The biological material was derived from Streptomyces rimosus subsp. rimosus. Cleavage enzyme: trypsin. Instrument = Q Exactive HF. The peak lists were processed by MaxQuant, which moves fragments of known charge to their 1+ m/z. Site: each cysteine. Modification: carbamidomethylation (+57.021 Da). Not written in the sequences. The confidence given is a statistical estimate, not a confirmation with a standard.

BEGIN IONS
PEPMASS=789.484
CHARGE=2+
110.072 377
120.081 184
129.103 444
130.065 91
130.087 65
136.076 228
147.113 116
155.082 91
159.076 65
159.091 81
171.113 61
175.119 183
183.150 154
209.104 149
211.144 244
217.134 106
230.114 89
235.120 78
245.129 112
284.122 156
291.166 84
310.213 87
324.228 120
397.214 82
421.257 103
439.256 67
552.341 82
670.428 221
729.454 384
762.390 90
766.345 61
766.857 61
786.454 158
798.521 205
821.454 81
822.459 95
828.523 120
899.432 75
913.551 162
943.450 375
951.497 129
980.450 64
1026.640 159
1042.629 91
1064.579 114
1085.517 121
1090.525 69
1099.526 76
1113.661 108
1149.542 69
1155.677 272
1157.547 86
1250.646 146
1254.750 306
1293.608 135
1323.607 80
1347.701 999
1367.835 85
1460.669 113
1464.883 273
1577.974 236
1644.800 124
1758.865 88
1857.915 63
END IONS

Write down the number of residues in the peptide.
The peptide has 14 residues.

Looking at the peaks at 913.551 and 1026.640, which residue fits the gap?
The gap is 113.089, which matches leucine or isoleucine (L/I), residue mass 113.084.

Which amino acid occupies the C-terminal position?
The residue is arginine (R).

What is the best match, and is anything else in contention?
LPIVELDKPVSVLR
Chance of being right: 0.99
Other contenders: none close

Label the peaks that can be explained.
175.119 (y1+), 670.428 (y6+), 798.521 (y7+), 913.551 (y8+), 1026.640 (y9+), 1155.677 (y10+), 1254.750 (y11+), 1367.835 (y12+), 1464.883 (y13+), 211.144 (b2+), 324.228 (b3+), 552.341 (b5+), 183.150 (a2+), 1577.974 (p+), 310.213 (internal PIV), 439.256 (internal PIVE)

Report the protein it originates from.
RNA methyltransferase (SRIMR7_09785, A0ABY3Z1S0), residues 223 to 236.

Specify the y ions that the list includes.
y1, y6, y7, y8, y9, y10, y11, y12 and y13.

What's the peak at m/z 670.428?
m/z 670.428 is due to y6+, that is, the last 6 residues (PVSVLR), charge 1+.

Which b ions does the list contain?
b2, b3 and b5.